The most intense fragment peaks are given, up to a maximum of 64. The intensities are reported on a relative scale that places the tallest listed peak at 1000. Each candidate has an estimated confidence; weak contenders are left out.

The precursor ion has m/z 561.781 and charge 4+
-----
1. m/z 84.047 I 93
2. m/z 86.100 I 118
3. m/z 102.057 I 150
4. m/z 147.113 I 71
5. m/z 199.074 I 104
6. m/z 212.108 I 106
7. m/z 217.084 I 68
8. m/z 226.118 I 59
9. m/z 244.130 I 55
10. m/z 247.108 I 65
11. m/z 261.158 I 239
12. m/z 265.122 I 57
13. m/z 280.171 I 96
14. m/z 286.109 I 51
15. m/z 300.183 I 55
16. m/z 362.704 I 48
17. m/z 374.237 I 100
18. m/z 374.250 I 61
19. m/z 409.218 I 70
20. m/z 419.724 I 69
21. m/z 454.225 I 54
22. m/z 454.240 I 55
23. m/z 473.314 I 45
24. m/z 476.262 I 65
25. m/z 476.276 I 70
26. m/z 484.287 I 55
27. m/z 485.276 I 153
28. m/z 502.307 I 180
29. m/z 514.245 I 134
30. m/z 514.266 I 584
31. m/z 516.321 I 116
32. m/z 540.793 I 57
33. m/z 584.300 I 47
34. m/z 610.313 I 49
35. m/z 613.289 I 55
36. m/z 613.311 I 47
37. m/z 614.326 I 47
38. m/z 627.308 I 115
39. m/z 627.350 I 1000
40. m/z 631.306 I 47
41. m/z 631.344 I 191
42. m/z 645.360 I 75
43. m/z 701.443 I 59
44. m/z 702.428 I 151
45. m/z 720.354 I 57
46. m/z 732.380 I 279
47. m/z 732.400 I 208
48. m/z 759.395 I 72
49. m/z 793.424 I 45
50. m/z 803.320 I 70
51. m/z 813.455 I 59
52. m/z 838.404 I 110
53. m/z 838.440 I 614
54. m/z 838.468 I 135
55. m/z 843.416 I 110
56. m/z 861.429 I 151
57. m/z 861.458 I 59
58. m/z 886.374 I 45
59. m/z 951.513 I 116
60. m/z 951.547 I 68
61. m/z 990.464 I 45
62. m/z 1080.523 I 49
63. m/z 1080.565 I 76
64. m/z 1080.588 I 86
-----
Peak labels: 147.113: y1, 244.130: y2-NH3, 261.158: y2, 362.704: b6^2, 374.237: y3, 419.724: b7^2, 476.262: b8^2, 484.287: y4-H2O, 485.276: y4-NH3, 502.307: y4, 514.266: b4, 540.793: b9^2, 584.300: b10^2, 610.313: b5-NH3, 614.326: y5-NH3, 627.350: b5, 631.344: y5, 732.380: y6, 838.440: b7, 843.416: y7-H2O, 861.429: y7, 951.513: b8, 990.464: y8, 1080.565: b9
Sequence: IREDLPNLESSEETEQINK [high, 99%]
PTMs: none; Theoretical neutral mass: 2243.0917 Da; Explained intensity: 58%; Cleavages seen: 15 of 18; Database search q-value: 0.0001; Protein: Vacuolar protein sorting-associated protein 35 (VPS35, Q96QK1); Position in protein: 750-768; Order taken from the database: I1-D4

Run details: The sample is from Homo sapiens. The protease here was trypsin. The spectra were recorded on TripleTOF 5600.